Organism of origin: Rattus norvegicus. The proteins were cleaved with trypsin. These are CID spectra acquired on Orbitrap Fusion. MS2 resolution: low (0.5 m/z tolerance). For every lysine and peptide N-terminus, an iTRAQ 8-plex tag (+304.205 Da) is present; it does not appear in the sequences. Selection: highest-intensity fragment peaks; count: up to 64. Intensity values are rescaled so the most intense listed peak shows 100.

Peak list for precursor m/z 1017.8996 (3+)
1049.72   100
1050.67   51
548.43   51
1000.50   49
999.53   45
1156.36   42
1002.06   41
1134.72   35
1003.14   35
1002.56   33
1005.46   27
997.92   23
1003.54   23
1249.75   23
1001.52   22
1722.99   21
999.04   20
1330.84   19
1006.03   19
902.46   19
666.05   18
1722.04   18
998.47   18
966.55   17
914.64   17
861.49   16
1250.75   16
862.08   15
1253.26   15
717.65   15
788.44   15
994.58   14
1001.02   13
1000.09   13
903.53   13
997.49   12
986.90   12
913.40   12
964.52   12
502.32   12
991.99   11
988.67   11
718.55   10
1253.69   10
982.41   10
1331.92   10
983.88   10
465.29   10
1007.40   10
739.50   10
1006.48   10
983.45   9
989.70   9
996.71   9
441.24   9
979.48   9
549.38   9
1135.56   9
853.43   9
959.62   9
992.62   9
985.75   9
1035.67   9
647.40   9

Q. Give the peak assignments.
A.
m/z 548.43: y2 +PK
m/z 647.40: y3 +V
m/z 718.55: y4 +A
m/z 1049.72: y7 +PAY
m/z 1330.84: y10 +PLA
m/z 666.05: y10++
m/z 739.50: y11++ +F
m/z 902.46: y14++ +PID
m/z 959.62: y15++ +D
m/z 964.52: b7
m/z 1035.67: b8 +A
m/z 1134.72: b9 +V
m/z 1249.75: b10 +D
m/z 1722.04: b14
m/z 861.49: b14++
m/z 966.55: b16++ +PL
m/z 1002.06: b17++ +A
m/z 549.38: y2 13C
m/z 1135.56: b9 13C
m/z 1250.75: b10 13C
m/z 1331.92: y10 13C
m/z 1722.99: b14 13C

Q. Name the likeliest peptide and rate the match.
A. IAAFADAAVDPIDFPLAPAYAVPK, probability 99%

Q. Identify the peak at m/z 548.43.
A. m/z 548.43, ion y2, the last 2 residues (PK), charge 1+.

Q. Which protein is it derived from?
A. Acetyl-CoA acetyltransferase, mitochondrial (Acat1, P17764), residues 309 to 332.

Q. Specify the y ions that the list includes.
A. y2, y3, y4, y7, y10, y11, y14 and y15.

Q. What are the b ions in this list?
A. b7, b8, b9, b10, b14, b16 and b17.